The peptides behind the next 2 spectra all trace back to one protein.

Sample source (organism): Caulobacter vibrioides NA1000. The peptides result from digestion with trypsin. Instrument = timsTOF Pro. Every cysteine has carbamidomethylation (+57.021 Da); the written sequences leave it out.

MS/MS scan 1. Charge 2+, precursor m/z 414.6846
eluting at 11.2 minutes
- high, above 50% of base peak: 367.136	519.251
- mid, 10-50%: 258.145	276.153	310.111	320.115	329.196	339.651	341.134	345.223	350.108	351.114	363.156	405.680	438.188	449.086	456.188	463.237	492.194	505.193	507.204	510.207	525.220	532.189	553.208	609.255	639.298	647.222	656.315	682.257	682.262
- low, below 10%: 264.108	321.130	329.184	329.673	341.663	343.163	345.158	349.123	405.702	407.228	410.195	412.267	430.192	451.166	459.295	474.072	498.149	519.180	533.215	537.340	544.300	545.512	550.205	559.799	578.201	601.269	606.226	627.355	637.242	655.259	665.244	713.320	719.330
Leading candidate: DGHGWEK
Probability: 0.95
Annotated peaks:
* 258.15 = y2-H2O
* 276.15 = y2
* 310.11 = b3
* 349.12 = b4-H2O
* 367.14 = b4
* 405.68 = parent-H2O++
* 438.19 = int(GHGW)
* 510.21 = int(HGWE)
* 519.25 = y4
* 553.21 = b5
* 639.30 = y5-NH3
* 656.32 = y5
* 682.26 = b6
* 713.32 = y6

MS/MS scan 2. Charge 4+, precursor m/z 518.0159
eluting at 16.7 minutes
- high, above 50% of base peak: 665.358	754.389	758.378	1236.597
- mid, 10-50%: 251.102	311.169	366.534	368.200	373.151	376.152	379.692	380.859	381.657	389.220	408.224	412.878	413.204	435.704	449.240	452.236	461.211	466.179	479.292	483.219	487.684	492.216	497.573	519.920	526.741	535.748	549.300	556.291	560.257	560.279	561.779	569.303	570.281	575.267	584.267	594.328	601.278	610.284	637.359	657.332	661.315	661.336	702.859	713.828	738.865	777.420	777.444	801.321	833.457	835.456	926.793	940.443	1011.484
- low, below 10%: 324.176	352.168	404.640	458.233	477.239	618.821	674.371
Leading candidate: APAAPVSAPAPQAADPHAHHR
Probability: 0.99
Annotated peaks:
* 311.17 = b4
* 408.22 = b5
* 412.88 = y11+++
* 449.24 = y3
* 458.23 = y18++++
* 483.22 = int(HAHH)
* 570.28 = y10++
* 594.33 = b7
* 610.28 = y11-NH3++
* 657.33 = y5
* 665.36 = b8
* 702.86 = y13++
* 754.39 = y6
* 833.46 = b10
* 940.44 = y8
* 1011.48 = y9
* 1236.60 = y11

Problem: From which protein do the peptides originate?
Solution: Copper resistance protein B (CCNA_01016, A0A0H3C699).

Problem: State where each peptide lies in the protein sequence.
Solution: APAAPVSAPAPQAADPHAHHR (13-33), DGHGWEK (154-160).

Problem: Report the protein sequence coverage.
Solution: 28/302 residues (9%).